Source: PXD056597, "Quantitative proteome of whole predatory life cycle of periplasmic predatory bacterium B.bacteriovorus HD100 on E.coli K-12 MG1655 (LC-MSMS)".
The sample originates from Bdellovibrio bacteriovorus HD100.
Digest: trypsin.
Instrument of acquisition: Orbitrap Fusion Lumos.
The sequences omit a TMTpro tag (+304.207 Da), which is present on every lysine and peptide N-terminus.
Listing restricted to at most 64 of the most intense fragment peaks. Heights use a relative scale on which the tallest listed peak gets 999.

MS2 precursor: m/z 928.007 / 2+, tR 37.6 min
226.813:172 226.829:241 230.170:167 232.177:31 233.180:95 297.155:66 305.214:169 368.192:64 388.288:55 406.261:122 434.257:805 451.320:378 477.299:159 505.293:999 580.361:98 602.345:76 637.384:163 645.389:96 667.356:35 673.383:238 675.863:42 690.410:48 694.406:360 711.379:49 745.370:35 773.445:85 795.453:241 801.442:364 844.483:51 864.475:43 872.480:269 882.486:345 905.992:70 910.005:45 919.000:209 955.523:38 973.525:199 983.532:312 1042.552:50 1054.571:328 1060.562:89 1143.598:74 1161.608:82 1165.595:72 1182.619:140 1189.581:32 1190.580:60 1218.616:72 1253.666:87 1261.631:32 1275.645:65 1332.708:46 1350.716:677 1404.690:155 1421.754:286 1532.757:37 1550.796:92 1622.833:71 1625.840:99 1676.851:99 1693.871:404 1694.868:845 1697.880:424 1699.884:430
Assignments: [(451.320, "y1 +K"), (580.361, "y2 +E"), (637.384, "y3 +G"), (694.406, "y4 +G"), (795.453, "y5 +T"), (882.486, "y6 +S"), (983.532, "y7 +T"), (1054.571, "y8 +A"), (1182.619, "y9 +Q"), (1253.666, "y10 +A"), (1350.716, "y11 +P"), (675.863, "y11^2+"), (1421.754, "y12 +A"), (711.379, "y12^2+"), (434.257, "b1 +E"), (505.293, "b2 +A"), (602.345, "b3 +P"), (673.383, "b4 +A"), (801.442, "b5 +Q"), (872.480, "b6 +A"), (973.525, "b7 +T"), (1060.562, "b8 +S"), (1161.608, "b9 +T"), (1218.616, "b10 +G"), (1275.645, "b11 +G"), (1404.690, "b12 +E"), (864.475, "y6-18"), (1165.595, "y9-17"), (1332.708, "y11-18"), (955.523, "b7-18"), (1042.552, "b8-18"), (1143.598, "b9-18"), (406.261, "a1"), (477.299, "a2"), (645.389, "a4"), (773.445, "a5"), (844.483, "a6"), (919.000, "precursor-18^2+"), (297.155, "internal PAQ"), (368.192, "internal APAQ"), (305.214, "intact tag")]
Potential peptides:
#1 EAPAQATSTGGEK: 99%
PTMs: only the fixed ones | Explained intensity: 70% | Bond coverage: 12 of 12 | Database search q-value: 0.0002 | Protein: carbonic anhydrase (Bd1735, Q6MMA1) | Location: 90-102 | Taxon: Bdellovibrio bacteriovorus | Observed mass: 1853.999 Da